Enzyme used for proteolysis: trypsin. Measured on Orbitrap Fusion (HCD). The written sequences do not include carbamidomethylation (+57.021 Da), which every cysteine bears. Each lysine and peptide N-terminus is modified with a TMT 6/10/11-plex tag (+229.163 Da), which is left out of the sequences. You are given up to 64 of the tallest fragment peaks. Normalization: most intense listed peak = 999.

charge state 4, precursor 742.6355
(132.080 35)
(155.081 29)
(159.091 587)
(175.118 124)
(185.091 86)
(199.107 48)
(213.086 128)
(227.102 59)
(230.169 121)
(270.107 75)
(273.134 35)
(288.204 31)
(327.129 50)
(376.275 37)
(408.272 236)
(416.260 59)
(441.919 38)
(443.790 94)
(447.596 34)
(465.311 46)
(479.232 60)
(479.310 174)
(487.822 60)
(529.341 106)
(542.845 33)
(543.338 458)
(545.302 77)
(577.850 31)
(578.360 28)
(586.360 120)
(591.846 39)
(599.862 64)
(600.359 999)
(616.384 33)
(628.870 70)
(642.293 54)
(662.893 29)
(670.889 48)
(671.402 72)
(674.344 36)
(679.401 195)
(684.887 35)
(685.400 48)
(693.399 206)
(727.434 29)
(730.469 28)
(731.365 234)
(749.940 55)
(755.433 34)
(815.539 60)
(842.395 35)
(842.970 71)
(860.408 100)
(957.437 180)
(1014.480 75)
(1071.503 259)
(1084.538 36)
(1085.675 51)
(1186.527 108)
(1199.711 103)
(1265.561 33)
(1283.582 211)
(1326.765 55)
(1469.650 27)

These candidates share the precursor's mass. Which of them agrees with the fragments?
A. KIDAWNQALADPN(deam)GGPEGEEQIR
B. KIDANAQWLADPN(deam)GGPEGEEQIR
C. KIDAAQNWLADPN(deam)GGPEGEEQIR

It is C, KIDAAQNWLADPN(deam)GGPEGEEQIR. Matched b and y ions: 20 for A, 22 for B and 25 for C.

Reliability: 99%
Interpreted peaks:
175.118  y1 +R
288.204  y2 +I
416.260  y3 +Q
545.302  y4 +E
674.344  y5 +E
731.365  y6 +G
860.408  y7 +E
479.232  y8++ +P
1014.480  y9 +G
1071.503  y10 +G
1186.527  y11 +N(deam)
1283.582  y12 +P
642.293  y12++
1469.650  y14 +AD
815.539  b3 +KID
408.272  b3++
443.790  b4++ +A
479.310  b5++ +A
1085.675  b6 +Q
543.338  b6++
1199.711  b7 +N
600.359  b7++
693.399  b8++ +W
749.940  b9++ +L
842.970  b11++ +AD
842.395  y7-H2O
1265.561  y12-H2O
591.846  b7-NH3++
684.887  b8-NH3++
155.081  internal GP
185.091  internal DP-CO
199.107  internal PE-CO
213.086  internal DP
227.102  internal PE
270.107  internal PN(deam)G
327.129  internal PN(deam)GG
159.091  imm(W)
230.169  tag ion